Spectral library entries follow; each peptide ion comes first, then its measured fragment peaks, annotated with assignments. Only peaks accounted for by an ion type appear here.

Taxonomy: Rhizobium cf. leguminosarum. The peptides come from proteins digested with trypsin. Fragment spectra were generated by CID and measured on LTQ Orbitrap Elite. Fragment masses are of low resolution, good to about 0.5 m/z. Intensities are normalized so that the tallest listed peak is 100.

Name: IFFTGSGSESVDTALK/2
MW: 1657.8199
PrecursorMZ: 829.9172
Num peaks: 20
260.8 12 b2
432.1 11 y4
509.1 12 b4
547.2 19 y5
629.3 14 y6-NH3
700.2 100 y14(2+)
733.3 15 y7
821.8 39 prec-NH3(2+)
862.4 22 y8
863.4 14 y8+i
949.3 18 y9
1006.4 31 y10
1093.4 24 y11
1094.4 38 b11-H2O
1095.4 24 b11-H2O+i
1150.5 32 y12
1251.5 19 y13
1381.5 11 b14-H2O or y14-NH3
1399.6 27 b14
1400.6 12 b14+i
Reliability: very high, 99%

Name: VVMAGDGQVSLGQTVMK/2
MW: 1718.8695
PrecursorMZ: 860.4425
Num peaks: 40
277.9 10 y2
377.0 12 y3
401.0 10 b4
478.0 26 y4
573.0 14 b6
606.2 10 y5
663.2 76 y6
664.1 11 y6+i
695.7 35 y14(2+)
740.2 12 b8-H2O
758.2 32 b8
761.2 100 y15(2+)
776.2 26 y7
839.3 19 b9-H2O
845.3 9 y8-H2O
863.4 40 y8
864.3 11 y8+i
926.2 7 b10-H2O
944.4 12 b10 or y9-H2O
962.4 59 y9
963.4 24 y9+i
1039.4 20 b11-H2O
1057.4 27 b11
1058.4 11 b11+i
1090.5 11 y10
1114.5 9 b12
1147.5 32 y11
1148.4 13 y11+i
1242.4 17 b13
1243.5 7 b13+i
1262.5 21 y12
1319.5 43 y13
1320.5 19 y13+i
1343.4 7 b14
1390.5 19 y14
1391.5 10 y14+i
1424.6 14 b15-H2O
1442.6 16 b15
1443.6 14 b15+i
1573.4 7 b16
Reliability: very high, 99%

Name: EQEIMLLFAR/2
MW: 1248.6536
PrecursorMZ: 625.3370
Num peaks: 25
245.9 17 y2
368.9 35 b3-H2O
393.1 100 y3
394.1 6 y3+i
482.0 50 b4-H2O
483.0 10 b4-H2O+i
500.0 7 b4
506.2 85 y4
507.1 10 y4+i
602.2 6 y5-NH3
613.1 47 b5-H2O
616.1 20 prec-H2O(2+)
619.2 48 y5
726.2 74 b6-H2O
750.3 95 y6
751.2 15 y6+i
839.2 60 b7-H2O
840.4 10 b7-H2O+i
857.4 14 b7
863.4 19 y7
986.4 11 b8-H2O
992.5 24 y8
993.5 8 y8+i
1103.5 10 y9-NH3
1104.5 7 y9-NH3+i
Reliability: high, 90%

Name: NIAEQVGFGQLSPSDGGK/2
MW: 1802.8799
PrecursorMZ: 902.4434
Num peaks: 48
542.2 7 y6-H2O
556.2 7 b5
560.2 66 y6
561.0 6 y6+i
629.2 6 y7-H2O
638.2 9 b6-NH3
647.2 51 y7
648.2 6 y7+i
655.3 30 b6
656.3 7 b6+i
695.2 6 b7-NH3
712.3 5 b7
760.3 27 y8
761.4 4 y8+i
788.8 27 y16(2+)
842.3 10 b8-NH3
843.4 4 b8-NH3+i
859.4 19 b8
860.3 6 b8+i
888.5 9 y9
893.5 5 prec-H2O(2+)
916.4 6 b9
945.4 53 y10
946.4 11 y10+i
1044.5 12 b10
1045.4 5 b10+i
1092.5 18 y11
1093.4 7 y11+i
1131.5 7 y12-H2O
1139.7 9 b11-H2O
1140.5 11 b11-NH3
1149.5 100 y12
1150.5 28 y12+i
1157.6 37 b11
1158.6 16 b11+i
1226.5 7 b12-H2O
1227.6 16 b12-NH3
1244.6 53 b12
1245.6 20 b12+i
1248.6 28 y13
1249.5 7 y13+i
1376.6 11 y14
1377.7 5 y14+i
1505.8 5 y15
1543.8 5 b15
1544.8 5 b15+i
1576.8 10 y16
1577.8 5 y16+i
Reliability: very high, 99%

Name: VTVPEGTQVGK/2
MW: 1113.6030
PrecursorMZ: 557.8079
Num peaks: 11
182.9 6 b2-H2O
200.9 4 b2
282.0 32 b3-H2O
300.0 3 b3
408.0 38 y8(2+)
457.6 33 y9(2+)
548.8 9 prec-H2O(2+)
815.3 100 y8
816.3 35 y8+i
914.4 9 y9
915.4 5 y9+i
Reliability: very high, 99%